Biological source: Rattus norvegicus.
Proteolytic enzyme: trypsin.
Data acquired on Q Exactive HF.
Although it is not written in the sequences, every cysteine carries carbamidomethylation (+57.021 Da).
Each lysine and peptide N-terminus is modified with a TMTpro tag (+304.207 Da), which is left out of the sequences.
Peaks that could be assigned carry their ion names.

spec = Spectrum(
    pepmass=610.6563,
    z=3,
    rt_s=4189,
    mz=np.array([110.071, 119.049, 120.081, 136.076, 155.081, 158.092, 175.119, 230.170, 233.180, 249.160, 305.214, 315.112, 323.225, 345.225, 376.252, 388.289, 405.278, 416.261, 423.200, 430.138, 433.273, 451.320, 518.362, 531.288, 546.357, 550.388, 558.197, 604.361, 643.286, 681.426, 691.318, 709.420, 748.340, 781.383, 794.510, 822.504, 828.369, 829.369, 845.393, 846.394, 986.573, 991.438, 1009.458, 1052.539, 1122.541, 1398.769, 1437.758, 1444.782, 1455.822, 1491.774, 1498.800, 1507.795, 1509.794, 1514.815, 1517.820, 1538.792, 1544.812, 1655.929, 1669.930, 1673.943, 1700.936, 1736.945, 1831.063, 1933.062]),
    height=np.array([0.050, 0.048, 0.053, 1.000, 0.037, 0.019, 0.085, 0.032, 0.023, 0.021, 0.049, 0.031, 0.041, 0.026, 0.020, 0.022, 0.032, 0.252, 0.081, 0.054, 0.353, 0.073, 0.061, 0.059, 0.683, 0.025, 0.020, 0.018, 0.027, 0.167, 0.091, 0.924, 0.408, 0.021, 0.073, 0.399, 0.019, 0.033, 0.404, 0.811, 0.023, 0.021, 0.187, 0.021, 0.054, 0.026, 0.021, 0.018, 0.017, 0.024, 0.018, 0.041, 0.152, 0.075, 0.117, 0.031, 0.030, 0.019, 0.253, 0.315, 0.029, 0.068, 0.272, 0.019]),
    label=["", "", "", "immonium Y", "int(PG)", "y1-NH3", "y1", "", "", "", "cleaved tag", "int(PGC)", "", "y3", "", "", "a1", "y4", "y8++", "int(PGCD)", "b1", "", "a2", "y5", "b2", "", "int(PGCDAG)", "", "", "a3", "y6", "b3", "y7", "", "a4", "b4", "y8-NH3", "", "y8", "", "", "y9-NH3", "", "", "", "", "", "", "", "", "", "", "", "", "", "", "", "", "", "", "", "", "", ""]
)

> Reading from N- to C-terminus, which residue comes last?
Arginine, written R.

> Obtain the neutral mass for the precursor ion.
Applying (m/z − 1.00728) × 3 yields 1828.947 Da.

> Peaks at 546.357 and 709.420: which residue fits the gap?
They sit 163.063 apart, and that matches tyrosine (Y) (residue mass 163.063).

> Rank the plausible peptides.
QLYIYPGCDAGIR
Confidence in the match: very strong

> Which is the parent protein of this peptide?
Neurobeachin (Nbea, A0A8I6AP41), residues 2906 to 2918.

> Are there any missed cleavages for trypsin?
None were missed.

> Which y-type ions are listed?
y1, y3, y4, y5, y6, y7 and y8.

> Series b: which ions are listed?
b1, b2, b3 and b4.